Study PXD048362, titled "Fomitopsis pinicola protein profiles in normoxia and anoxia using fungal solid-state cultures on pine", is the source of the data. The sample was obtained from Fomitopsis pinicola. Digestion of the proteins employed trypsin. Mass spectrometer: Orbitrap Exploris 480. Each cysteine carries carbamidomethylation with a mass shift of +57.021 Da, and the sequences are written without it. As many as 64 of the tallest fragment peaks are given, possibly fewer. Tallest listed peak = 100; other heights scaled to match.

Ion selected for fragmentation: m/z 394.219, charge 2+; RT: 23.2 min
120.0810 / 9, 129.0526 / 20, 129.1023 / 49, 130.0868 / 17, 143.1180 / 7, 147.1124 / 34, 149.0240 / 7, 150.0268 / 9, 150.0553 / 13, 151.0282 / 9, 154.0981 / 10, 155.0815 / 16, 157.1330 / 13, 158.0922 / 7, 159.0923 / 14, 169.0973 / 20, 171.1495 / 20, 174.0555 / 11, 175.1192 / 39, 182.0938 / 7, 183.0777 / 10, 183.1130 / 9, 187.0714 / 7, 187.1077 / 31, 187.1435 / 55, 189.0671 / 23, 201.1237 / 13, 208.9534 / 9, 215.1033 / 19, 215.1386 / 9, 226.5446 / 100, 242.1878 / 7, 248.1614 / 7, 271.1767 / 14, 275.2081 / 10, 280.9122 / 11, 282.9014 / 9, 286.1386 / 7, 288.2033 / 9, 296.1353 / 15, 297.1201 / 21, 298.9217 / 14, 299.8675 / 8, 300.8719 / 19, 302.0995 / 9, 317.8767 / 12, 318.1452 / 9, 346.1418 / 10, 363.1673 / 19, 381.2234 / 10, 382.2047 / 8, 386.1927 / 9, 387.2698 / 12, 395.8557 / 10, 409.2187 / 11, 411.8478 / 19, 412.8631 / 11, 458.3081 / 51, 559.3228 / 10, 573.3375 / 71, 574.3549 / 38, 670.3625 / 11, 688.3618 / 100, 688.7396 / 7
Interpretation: VDDAVLR
Reliability: 65%
Other candidates: VDDAVIR, probability 30%
I/L variants: identical fragment masses.
Measured neutral mass: 786.423 Da
Marked peaks, assuming the first: 688.3618 [y6], 573.3375 [y5], 458.3081 [y4], 175.1192 [y1], 187.1077 [a2], 215.1033 [b2], 271.1767 [y2-NH3], 387.2698 [y3], 302.0995 [int(DDA)], 288.2033 [y2], 158.0922 [y1-NH3], 286.1386 [int(DAV)]